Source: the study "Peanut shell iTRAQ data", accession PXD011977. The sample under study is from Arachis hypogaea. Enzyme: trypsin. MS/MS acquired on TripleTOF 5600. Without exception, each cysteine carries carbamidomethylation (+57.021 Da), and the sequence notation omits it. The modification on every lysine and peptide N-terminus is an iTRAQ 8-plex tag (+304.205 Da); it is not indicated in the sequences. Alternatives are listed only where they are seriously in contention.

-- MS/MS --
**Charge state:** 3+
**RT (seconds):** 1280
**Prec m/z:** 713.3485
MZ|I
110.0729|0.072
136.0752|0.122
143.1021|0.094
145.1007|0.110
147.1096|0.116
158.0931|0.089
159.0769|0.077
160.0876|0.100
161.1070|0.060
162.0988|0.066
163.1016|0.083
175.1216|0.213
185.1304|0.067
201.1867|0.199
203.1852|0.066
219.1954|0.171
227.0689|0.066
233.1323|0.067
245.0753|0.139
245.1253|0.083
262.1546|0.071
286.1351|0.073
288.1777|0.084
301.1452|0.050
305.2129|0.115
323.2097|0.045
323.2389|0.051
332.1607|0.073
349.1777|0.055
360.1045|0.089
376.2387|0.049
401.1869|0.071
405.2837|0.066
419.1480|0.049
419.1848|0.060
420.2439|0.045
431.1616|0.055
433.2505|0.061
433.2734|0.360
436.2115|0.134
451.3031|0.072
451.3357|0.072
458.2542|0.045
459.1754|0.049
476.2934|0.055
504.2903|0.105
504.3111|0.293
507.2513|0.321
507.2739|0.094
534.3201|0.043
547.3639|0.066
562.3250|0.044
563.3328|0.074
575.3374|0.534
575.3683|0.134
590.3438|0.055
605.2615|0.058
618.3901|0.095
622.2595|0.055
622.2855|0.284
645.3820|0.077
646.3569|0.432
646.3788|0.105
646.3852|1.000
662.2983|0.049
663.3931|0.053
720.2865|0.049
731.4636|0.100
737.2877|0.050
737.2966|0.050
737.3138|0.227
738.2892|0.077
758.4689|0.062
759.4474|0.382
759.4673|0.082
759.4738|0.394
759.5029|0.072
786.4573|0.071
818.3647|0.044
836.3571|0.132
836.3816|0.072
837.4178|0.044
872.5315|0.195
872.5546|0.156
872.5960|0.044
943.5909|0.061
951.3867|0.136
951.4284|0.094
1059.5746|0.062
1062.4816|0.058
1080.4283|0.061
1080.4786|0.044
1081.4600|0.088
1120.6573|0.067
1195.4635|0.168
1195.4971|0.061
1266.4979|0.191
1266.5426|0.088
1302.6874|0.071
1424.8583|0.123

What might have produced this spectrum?
QAAALLADEDVDDASSSR
Chance of being right: 99%
Close rivals: nothing close

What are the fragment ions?
158.0931 is y1-NH3, 159.0769 is AS internal, 175.1216 is y1, 185.1304 is AL internal, 227.0689 is DE-H2O internal, 245.0753 is DE internal, 245.1253 is y2-NH3, 262.1546 is y2, 305.2129 is intact tag, 332.1607 is y3-NH3, 349.1777 is y3, 360.1045 is DED internal, 405.2837 is a1, 419.1848 is y4-NH3, 433.2734 is b1, 436.2115 is y4, 459.1754 is DEDV internal, 504.3111 is b2, 507.2513 is y5, 575.3374 is b3, 605.2615 is y6-NH3, 618.3901 is a4, 622.2855 is y6, 646.3852 is b4, 720.2865 is y7-NH3, 737.3138 is y7, 759.4673 is b5, 818.3647 is y8-H2O, 836.3816 is y8, 872.5546 is b6, 943.5909 is b7, 951.3867 is y9, 1080.4283 is y10, 1195.4635 is y11, 1266.4979 is y12, 1302.6874 is b10

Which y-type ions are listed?
y1, y2, y3, y4, y5, y6, y7, y8, y9, y10, y11 and y12.

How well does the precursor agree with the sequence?
Theory gives m/z 713.3553; the error is then -9.6 ppm.